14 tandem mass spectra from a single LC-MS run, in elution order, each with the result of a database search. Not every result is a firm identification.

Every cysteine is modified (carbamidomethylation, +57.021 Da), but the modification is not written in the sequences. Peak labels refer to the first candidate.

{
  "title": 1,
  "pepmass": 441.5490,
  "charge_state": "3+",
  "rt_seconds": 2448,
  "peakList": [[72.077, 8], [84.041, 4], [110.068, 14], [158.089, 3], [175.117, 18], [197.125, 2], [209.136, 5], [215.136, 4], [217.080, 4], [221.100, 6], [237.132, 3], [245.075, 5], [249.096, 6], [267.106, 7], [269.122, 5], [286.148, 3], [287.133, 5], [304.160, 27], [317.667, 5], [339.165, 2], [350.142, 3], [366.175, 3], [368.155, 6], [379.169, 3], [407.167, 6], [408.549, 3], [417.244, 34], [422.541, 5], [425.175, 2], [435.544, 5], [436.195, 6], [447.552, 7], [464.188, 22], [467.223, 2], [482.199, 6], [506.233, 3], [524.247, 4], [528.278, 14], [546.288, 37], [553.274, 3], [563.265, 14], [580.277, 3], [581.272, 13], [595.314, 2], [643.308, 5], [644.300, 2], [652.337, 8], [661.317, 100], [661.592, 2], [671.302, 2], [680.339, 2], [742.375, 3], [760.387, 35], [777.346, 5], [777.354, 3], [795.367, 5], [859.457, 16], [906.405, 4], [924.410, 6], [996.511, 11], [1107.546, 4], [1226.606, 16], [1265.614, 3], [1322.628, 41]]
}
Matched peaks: {"175.12": "y1", "304.16": "y2", "417.24": "y3", "546.29": "y4", "661.32": "y5", "760.39": "y6", "859.46": "y7", "996.51": "y8", "1107.55": "y9", "1265.61": "y11", "422.54": "y11+++", "464.19": "b5", "563.27": "b6", "777.35": "b8", "906.41": "b9", "158.09": "y1-NH3", "286.15": "y2-H2O", "287.13": "y2-NH3", "528.28": "y4-H2O", "643.31": "y5-H2O", "644.30": "y5-NH3", "742.38": "y6-H2O", "436.20": "a5", "435.54": "precursor-H2O+++", "1322.63": "precursor", "407.17": "internal-GTE(-h2o)H"}
Top candidate: GGTE(-h2o)HVVDEIER
Assignment confidence: uncertain
Other candidates: GGT(-h2o)EHVVDEIER (outside chance)

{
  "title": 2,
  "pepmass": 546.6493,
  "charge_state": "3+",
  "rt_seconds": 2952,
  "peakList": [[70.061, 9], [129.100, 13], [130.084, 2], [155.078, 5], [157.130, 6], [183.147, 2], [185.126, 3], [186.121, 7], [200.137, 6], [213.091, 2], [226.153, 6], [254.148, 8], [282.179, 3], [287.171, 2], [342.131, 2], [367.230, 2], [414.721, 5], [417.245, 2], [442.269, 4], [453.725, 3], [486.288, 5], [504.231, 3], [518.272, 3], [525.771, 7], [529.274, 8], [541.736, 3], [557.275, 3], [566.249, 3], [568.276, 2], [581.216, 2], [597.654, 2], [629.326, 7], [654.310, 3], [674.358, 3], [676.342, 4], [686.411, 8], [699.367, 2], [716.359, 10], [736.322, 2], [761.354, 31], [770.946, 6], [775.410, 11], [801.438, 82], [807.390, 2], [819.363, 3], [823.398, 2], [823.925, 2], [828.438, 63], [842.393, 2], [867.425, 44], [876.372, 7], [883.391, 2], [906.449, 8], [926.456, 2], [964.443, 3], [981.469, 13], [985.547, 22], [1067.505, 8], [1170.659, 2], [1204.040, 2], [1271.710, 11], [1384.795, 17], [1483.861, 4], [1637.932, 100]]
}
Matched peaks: {"674.36": "y7", "775.41": "y8", "985.55": "y10", "1170.66": "y12", "1271.71": "y13", "1384.80": "y14", "1483.86": "y15", "770.95": "y16++", "254.15": "b3", "367.23": "b4", "226.15": "a3", "1637.93": "precursor"}
Top candidate: PGVITGKPLTLGGSQGR
Assignment confidence: probable
Intensity explained: 31% | Order not shown by the fragments: G6-K7, P8-L9, L11-R17

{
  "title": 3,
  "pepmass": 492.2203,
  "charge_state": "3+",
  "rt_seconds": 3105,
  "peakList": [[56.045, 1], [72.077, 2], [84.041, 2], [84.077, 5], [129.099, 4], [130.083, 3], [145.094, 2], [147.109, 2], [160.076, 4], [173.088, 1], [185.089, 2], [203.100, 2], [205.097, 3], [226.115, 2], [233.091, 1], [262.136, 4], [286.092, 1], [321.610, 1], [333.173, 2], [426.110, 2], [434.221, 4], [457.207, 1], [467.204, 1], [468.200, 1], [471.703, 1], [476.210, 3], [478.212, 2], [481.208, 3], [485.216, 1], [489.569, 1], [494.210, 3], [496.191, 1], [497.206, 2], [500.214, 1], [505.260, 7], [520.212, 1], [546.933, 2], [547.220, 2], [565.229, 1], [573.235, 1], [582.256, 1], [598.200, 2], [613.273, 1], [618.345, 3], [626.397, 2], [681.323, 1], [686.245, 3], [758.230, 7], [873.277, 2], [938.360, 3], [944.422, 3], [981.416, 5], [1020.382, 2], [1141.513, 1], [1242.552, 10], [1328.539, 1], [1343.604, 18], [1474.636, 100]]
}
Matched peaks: {"147.11": "y1", "262.14": "y2", "333.17": "y3", "434.22": "y4", "505.26": "y5", "618.35": "y6", "500.21": "y9++", "1141.51": "y11", "1242.55": "y12", "1343.60": "y13", "233.09": "b2", "476.21": "b5", "758.23": "b7", "1328.54": "b13", "130.08": "y1-NH3", "981.42": "y9-H2O", "613.27": "y12-NH3++", "205.10": "a2", "1474.64": "precursor"}
Top candidate: MTTAAEDVLATADK plus a potassium ion in place of a proton (+37.956 Da), site not determined
Assignment confidence: probable

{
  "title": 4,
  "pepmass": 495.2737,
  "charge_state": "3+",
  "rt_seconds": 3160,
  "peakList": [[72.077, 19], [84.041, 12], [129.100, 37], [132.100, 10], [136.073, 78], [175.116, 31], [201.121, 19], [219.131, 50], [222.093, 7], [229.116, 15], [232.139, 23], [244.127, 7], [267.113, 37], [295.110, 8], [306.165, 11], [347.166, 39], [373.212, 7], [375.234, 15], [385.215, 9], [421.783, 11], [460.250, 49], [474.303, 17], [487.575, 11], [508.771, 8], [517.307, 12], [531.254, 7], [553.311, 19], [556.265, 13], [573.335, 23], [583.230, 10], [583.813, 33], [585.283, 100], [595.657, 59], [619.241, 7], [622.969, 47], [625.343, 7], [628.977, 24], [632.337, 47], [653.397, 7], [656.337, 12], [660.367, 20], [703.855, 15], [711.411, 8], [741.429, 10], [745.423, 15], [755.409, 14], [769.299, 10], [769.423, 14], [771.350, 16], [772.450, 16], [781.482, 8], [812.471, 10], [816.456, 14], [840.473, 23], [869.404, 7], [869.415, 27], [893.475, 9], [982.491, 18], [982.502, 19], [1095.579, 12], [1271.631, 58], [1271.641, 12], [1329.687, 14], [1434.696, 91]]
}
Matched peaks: {"175.12": "y1", "232.14": "y2", "347.17": "y3", "460.25": "y4", "573.34": "y5", "660.37": "y6", "508.77": "y9++", "1095.58": "y10-H2O", "893.48": "b8-H2O"}
Top candidate: EIKPENLSLLN(deam)GR
Assignment confidence: secure
Intensity explained: 15% | Order not shown by the fragments: E1-P4, E5-L7

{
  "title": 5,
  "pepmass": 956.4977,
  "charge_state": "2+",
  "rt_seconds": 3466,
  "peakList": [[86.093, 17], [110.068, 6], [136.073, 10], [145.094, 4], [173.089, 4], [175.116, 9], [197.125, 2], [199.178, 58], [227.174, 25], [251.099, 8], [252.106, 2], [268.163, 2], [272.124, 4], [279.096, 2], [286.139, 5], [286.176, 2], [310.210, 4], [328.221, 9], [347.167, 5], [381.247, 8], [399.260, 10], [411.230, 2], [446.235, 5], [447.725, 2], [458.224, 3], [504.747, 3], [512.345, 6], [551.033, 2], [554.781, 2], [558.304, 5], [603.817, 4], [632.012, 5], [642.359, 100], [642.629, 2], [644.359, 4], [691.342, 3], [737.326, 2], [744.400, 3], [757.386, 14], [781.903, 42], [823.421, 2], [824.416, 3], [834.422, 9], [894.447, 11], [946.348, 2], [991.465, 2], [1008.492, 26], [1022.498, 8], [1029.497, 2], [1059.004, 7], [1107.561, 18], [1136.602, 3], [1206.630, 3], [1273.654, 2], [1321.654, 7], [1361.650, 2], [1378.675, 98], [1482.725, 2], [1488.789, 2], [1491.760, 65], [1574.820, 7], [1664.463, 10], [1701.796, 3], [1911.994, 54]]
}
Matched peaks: {"175.12": "y1", "347.17": "y3", "446.24": "y4", "642.36": "y6", "757.39": "y7", "894.45": "y8", "1008.49": "y9", "504.75": "y9++", "1107.56": "y10", "1206.63": "y11", "603.82": "y11++", "227.17": "b2", "328.22": "b3", "399.26": "b4", "512.35": "b5", "991.47": "y9-NH3", "834.42": "y16-H2O++", "310.21": "b3-H2O", "381.25": "b4-H2O", "199.18": "a2", "1911.99": "precursor", "272.12": "internal-VGD", "286.18": "internal-ITA"}
Top candidate: LITAIGDVVNHDPVVGDR with a sodium ion in place of a proton (+21.982 Da); the site is not settled
Assignment confidence: probable

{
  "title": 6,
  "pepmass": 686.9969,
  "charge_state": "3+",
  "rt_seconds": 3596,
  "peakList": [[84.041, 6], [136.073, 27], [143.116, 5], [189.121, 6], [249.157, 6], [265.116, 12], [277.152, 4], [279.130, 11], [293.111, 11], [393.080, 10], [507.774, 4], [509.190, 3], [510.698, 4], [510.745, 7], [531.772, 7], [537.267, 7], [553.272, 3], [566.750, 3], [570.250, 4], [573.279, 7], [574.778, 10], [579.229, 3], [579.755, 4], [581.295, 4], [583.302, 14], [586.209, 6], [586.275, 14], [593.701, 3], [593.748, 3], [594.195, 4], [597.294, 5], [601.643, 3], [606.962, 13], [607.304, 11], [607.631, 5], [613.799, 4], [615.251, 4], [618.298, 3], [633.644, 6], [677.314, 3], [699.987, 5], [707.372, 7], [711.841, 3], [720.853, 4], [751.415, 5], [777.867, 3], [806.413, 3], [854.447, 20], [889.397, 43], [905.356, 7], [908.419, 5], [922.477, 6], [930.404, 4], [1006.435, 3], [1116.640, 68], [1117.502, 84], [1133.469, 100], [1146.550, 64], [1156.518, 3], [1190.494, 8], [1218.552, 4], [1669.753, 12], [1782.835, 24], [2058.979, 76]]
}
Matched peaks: {"553.27": "y5", "930.40": "y8", "720.85": "y13++", "777.87": "y14++", "1669.75": "y15", "1782.84": "y16", "277.15": "b2", "711.84": "y13-H2O++", "613.80": "b11-H2O++", "249.16": "a2", "2058.98": "precursor", "136.07": "Imm-Y"}
Top candidate: YLIDNGVKPEDFN(deam)SFGSR
Assignment confidence: outside chance
Other candidates: YLIDN(deam)GVKPEDFNSFGSR (outside chance)

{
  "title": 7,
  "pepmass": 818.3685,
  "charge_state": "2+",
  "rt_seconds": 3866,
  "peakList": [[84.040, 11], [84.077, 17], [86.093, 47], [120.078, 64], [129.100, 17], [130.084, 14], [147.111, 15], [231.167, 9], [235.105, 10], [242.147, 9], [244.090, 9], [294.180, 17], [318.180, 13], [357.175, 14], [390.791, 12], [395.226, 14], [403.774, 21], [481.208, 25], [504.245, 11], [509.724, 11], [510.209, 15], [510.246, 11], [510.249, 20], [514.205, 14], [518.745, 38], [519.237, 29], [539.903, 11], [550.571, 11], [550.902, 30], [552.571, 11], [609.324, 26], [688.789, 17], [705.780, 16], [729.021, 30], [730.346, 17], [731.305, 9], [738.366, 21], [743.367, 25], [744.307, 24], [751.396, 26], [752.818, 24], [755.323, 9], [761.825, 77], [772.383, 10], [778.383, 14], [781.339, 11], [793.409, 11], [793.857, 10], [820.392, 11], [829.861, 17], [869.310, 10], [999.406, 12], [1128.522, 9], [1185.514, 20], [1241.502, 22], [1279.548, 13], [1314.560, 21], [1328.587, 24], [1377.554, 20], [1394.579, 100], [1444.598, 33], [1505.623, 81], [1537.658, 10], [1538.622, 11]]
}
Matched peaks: {"147.11": "y1", "294.18": "y2", "395.23": "y3", "510.25": "y4", "609.32": "y5", "738.37": "y6", "510.21": "y8++", "1279.55": "y10", "1394.58": "y11", "761.83": "y12++", "242.15": "b2", "357.18": "b3", "504.25": "b4", "1241.50": "b10", "129.10": "y1-H2O", "130.08": "y1-NH3", "1377.55": "y11-NH3", "688.79": "y11-H2O++", "1505.62": "y12-NH3", "752.82": "y12-H2O++", "244.09": "internal-QD", "86.09": "Imm-L/I", "120.08": "Imm-F"}
Top candidate: IQDFLDQEVDTFK + a potassium ion in place of a proton (+37.956 Da) (site open)
Assignment confidence: probable

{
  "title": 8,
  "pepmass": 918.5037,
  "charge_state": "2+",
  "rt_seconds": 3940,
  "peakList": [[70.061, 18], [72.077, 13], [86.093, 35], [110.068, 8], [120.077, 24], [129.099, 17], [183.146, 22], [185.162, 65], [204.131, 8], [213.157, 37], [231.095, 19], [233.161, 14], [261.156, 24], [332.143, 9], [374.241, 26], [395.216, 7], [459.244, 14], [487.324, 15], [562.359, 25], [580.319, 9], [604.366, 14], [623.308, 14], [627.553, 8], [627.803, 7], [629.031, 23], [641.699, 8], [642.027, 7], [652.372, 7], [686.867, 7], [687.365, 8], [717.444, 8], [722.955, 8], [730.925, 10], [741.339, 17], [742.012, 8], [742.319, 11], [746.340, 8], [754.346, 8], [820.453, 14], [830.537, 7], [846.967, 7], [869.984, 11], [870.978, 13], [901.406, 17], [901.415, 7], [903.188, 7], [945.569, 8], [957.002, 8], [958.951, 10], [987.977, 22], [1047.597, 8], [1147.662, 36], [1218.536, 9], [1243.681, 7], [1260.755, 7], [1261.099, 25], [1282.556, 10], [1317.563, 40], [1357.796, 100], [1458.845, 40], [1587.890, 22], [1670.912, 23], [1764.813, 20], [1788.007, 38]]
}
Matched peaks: {"204.13": "y2", "820.45": "y7", "1047.60": "y9", "869.98": "y16++", "652.37": "b7", "395.22": "b8++", "459.24": "b9++", "1243.68": "b12", "686.87": "b13++", "687.37": "b13++ isotope"}
Top candidate: PPSTGIVHQVNLEFLGK
Assignment confidence: uncertain

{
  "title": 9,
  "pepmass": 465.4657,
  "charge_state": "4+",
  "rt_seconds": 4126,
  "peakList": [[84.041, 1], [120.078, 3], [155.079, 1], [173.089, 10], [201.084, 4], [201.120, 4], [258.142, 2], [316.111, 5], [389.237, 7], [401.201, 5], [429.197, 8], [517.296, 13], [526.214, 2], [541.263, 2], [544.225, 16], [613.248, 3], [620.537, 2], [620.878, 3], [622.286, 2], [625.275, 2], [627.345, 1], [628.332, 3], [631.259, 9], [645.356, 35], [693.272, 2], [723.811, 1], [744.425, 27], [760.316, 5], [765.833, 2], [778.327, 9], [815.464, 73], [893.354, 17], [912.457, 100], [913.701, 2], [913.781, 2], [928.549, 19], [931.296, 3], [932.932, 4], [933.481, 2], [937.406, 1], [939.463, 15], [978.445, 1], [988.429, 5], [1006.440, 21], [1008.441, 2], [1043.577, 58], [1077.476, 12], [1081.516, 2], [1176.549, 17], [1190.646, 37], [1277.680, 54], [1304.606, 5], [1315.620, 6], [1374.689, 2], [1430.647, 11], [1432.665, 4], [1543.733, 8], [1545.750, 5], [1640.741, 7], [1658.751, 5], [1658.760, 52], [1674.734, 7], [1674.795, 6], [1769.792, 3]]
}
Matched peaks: {"389.24": "y3", "517.30": "y4", "645.36": "y5", "744.43": "y6", "815.46": "y7", "928.55": "y8", "1081.52": "y9", "541.26": "y9++", "1315.62": "y11", "1430.65": "y12", "1543.73": "y13", "1658.76": "y14", "201.08": "b2", "316.11": "b3", "429.20": "b4", "544.23": "b5", "631.26": "b6", "778.33": "b7", "931.30": "b8", "258.14": "y2-H2O", "627.35": "y5-H2O", "628.33": "y5-NH3", "1640.74": "y14-H2O", "1769.79": "y15-H2O", "526.21": "b5-H2O", "613.25": "b6-H2O", "760.32": "b7-H2O", "173.09": "a2", "401.20": "a4", "120.08": "Imm-F"}
Top candidate: AEDLDSFDIAVQQLEK + a potassium ion in place of a proton (+37.956 Da) (site open)
Assignment confidence: probable

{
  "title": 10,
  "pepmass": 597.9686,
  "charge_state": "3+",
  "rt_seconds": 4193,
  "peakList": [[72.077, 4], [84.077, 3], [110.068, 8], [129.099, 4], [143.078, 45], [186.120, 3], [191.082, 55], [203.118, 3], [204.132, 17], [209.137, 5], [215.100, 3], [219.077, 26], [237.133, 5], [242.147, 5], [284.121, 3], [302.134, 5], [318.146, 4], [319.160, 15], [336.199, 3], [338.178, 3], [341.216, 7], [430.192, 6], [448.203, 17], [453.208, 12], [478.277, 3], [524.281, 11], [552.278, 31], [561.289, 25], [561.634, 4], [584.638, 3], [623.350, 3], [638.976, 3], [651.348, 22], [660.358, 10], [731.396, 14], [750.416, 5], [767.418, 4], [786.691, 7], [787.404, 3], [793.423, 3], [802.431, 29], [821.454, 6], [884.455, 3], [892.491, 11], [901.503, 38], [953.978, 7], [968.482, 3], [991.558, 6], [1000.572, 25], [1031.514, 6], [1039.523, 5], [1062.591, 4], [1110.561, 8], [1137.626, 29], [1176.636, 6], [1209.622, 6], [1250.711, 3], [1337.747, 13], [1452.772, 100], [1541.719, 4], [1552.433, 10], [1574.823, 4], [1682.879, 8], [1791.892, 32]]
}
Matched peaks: {"204.13": "y2", "319.16": "y3", "448.20": "y4", "561.29": "y5", "660.36": "y6", "731.40": "y7", "802.43": "y8", "901.50": "y9", "1000.57": "y10", "1137.63": "y11", "1250.71": "y12", "1337.75": "y13", "787.40": "y15++", "219.08": "b2", "318.15": "b3", "302.13": "y3-NH3", "430.19": "y4-H2O", "884.46": "y9-NH3", "191.08": "a2", "1791.89": "precursor", "237.13": "internal-HV", "341.22": "internal-VVAA", "110.07": "Imm-H"}
Top candidate: SMVDSIHVVAAVIEDGK plus a sodium ion in place of a proton (+21.982 Da), site not determined
Assignment confidence: probable

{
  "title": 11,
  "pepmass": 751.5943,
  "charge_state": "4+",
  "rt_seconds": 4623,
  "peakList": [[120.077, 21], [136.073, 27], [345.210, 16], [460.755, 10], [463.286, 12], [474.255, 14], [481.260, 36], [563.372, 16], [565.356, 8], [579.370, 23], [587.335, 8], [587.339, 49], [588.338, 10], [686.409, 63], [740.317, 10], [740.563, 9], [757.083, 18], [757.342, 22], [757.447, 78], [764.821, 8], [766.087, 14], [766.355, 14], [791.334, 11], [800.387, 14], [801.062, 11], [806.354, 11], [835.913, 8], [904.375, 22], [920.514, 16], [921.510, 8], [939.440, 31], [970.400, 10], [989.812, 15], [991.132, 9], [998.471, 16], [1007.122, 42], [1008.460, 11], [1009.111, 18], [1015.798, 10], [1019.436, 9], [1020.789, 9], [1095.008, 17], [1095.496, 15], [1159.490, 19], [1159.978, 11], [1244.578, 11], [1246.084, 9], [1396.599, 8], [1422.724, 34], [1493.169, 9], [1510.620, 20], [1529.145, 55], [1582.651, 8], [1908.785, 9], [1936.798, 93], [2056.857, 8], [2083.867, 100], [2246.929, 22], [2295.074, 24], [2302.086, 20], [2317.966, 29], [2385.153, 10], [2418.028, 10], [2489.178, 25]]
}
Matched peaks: {"345.21": "y3", "474.26": "y4", "587.34": "y5", "686.41": "y6", "757.45": "y7", "920.51": "y8", "460.76": "y8++", "1422.72": "y12", "1510.62": "b14", "1936.80": "b18", "2083.87": "b19", "2246.93": "b20", "2317.97": "b21", "588.34": "y5 isotope", "921.51": "y8 isotope"}
Top candidate: ANNSLWITTSPGDDAPEEFYAVIETPK and a calcium ion in place of two protons (+37.947 Da), position not fixed by the fragments
Assignment confidence: uncertain

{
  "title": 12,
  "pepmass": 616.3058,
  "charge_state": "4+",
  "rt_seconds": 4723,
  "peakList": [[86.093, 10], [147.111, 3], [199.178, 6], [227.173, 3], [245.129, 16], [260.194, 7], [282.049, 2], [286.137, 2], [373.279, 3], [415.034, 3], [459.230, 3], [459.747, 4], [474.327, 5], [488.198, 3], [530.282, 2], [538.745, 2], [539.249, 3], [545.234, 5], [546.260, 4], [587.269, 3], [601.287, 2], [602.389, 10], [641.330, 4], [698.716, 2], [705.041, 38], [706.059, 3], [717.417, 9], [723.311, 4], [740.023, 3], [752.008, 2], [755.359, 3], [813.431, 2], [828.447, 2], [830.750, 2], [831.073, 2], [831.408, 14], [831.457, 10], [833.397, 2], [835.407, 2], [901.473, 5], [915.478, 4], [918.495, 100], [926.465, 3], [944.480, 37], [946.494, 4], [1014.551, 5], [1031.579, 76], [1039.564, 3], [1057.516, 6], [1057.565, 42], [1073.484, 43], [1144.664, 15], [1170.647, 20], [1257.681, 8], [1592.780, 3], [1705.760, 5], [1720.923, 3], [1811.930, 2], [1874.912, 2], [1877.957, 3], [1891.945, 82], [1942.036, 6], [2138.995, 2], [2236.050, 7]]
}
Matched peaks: -
Top candidate: no confident match

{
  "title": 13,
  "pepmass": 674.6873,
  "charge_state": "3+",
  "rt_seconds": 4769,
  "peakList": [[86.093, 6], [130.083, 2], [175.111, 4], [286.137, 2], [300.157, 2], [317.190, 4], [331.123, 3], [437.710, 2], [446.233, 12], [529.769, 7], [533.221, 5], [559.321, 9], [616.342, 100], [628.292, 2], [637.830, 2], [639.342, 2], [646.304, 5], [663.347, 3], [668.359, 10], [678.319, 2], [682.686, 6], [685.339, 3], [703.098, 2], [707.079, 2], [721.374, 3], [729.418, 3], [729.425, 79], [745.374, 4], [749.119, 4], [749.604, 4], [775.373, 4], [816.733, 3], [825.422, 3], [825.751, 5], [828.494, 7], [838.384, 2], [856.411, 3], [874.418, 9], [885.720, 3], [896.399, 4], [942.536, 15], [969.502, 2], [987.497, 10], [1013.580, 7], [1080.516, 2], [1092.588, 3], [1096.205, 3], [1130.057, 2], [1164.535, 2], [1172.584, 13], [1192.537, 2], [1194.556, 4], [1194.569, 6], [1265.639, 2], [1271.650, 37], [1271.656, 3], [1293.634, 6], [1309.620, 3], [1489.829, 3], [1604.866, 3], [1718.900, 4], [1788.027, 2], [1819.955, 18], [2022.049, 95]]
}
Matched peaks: {"317.19": "y3", "446.23": "y4", "559.32": "y5", "616.34": "y6", "729.43": "y7", "828.49": "y8", "942.54": "y9", "1013.58": "y10", "639.34": "y12++", "1489.83": "y14", "1604.87": "y15", "1718.90": "y16", "1819.96": "y17", "533.22": "b5", "646.30": "b6", "745.37": "b7", "896.40": "b8", "1080.52": "b10", "1194.56": "b11", "1293.63": "b12", "300.16": "y6-NH3++", "286.14": "b3-H2O", "628.29": "b6-H2O", "175.11": "a2", "1265.64": "a12", "2022.05": "precursor", "331.12": "internal-TND"}
Top candidate: TTTNDIVEIANVLGIEAAR and a sodium ion in place of a proton (+21.982 Da), position not fixed by the fragments
Assignment confidence: probable

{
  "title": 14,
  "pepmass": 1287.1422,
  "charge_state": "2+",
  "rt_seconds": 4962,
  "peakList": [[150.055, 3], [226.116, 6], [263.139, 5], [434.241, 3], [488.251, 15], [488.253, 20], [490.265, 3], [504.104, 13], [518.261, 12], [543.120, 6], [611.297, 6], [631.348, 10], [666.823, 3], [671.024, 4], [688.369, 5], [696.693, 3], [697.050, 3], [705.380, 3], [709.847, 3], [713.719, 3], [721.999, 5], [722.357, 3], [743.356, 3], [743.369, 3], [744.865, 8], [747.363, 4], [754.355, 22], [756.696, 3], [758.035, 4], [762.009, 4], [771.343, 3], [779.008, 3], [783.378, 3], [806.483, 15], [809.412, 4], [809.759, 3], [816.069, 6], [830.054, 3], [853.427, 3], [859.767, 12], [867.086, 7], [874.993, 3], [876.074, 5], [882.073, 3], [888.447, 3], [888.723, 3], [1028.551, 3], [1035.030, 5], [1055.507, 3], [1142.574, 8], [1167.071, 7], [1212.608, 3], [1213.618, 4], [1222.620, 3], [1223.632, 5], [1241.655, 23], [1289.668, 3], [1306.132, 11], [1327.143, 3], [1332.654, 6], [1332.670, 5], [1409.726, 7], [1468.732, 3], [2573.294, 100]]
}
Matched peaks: {"263.14": "y2", "488.25": "y4", "853.43": "y7", "1332.65": "y12", "518.26": "b5", "631.35": "b6", "688.37": "b7", "1142.57": "b11", "1241.66": "b12", "1409.73": "b14", "1223.63": "b12-H2O", "490.27": "a5", "2573.29": "precursor"}
Top candidate: AIADFIGPEIDVPAPDVYTTPQIM
Assignment confidence: probable
Intensity explained: 44% | Order not shown by the fragments: A1-F5, P8-D11, P13-A14, P15-V17, Y18-T20, P21-Q22, I23-M24

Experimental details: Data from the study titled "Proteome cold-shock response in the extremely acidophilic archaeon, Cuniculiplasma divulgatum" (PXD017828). The analysed material came from Cuniculiplasma divulgatum. Sample details: strain: S5 (JCM 30642T); material: cells; medium: modified DSMZ medium 88. Cleavage enzyme: trypsin.